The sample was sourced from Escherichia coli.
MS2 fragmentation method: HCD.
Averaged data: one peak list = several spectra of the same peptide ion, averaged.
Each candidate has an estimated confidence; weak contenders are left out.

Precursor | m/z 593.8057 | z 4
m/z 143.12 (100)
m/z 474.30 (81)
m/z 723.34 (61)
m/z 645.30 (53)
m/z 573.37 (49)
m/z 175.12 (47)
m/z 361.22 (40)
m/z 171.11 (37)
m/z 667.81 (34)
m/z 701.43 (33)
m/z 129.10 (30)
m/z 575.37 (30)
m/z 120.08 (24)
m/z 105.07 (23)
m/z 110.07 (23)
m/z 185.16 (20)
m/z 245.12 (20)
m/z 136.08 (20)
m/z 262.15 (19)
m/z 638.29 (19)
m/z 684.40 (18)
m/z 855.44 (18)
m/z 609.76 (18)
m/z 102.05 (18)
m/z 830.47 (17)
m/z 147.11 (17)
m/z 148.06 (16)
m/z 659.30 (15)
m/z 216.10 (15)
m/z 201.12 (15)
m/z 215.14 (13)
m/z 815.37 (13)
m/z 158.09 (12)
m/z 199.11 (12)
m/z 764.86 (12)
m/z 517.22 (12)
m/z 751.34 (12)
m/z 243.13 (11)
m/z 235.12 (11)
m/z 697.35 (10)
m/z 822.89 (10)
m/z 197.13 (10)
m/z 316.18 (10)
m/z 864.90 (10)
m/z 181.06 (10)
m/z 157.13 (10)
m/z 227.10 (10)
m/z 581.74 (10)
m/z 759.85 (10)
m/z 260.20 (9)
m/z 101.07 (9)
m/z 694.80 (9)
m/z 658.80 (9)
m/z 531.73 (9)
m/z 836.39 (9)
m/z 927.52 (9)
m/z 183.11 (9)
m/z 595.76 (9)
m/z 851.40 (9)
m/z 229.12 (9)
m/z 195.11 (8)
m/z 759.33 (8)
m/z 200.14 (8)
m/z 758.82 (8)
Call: AVIENYAQYAGVKPEQVLVSR with a potassium ion in place of a proton (+37.956 Da); the site is not settled [90%]
Ions assigned:
m/z 143.12 (100) "a2"
m/z 474.30 (81) "y4"
m/z 723.34 (61) "b13^2+"
m/z 645.30 (53) "?"
m/z 573.37 (49) "y5"
m/z 175.12 (47) "y1"
m/z 361.22 (40) "y3"
m/z 171.11 (37) "b2"
m/z 667.81 (34) "?"
m/z 701.43 (33) "y6"
m/z 129.10 (30) "?"
m/z 575.37 (30) "?"
m/z 120.08 (24) "?"
m/z 105.07 (23) "?"
m/z 110.07 (23) "?"
m/z 185.16 (20) "?"
m/z 245.12 (20) "y2-NH3"
m/z 136.08 (20) "immonium Y"
m/z 262.15 (19) "y2"
m/z 638.29 (19) "?"
m/z 684.40 (18) "y6-NH3"
m/z 855.44 (18) "?"
m/z 609.76 (18) "?"
m/z 102.05 (18) "immonium E"
m/z 830.47 (17) "y7"
m/z 147.11 (17) "?"
m/z 148.06 (16) "?"
m/z 659.30 (15) "?"
m/z 216.10 (15) "?"
m/z 201.12 (15) "?"
m/z 215.14 (13) "?"
m/z 815.37 (13) "?"
m/z 158.09 (12) "y1-NH3"
m/z 199.11 (12) "PE-CO internal"
m/z 764.86 (12) "?"
m/z 517.22 (12) "?"
m/z 751.34 (12) "?"
m/z 243.13 (11) "?"
m/z 235.12 (11) "?"
m/z 697.35 (10) "?"
m/z 822.89 (10) "?"
m/z 197.13 (10) "?"
m/z 316.18 (10) "?"
m/z 864.90 (10) "?"
m/z 181.06 (10) "?"
m/z 157.13 (10) "?"
m/z 227.10 (10) "PE internal"
m/z 581.74 (10) "?"
m/z 759.85 (10) "?"
m/z 260.20 (9) "?"
m/z 101.07 (9) "immonium Q"
m/z 694.80 (9) "?"
m/z 658.80 (9) "?"
m/z 531.73 (9) "?"
m/z 836.39 (9) "b15^2+"
m/z 927.52 (9) "y8"
m/z 183.11 (9) "?"
m/z 595.76 (9) "?"
m/z 851.40 (9) "?"
m/z 229.12 (9) "?"
m/z 195.11 (8) "?"
m/z 759.33 (8) "?"
m/z 200.14 (8) "?"
m/z 758.82 (8) "?"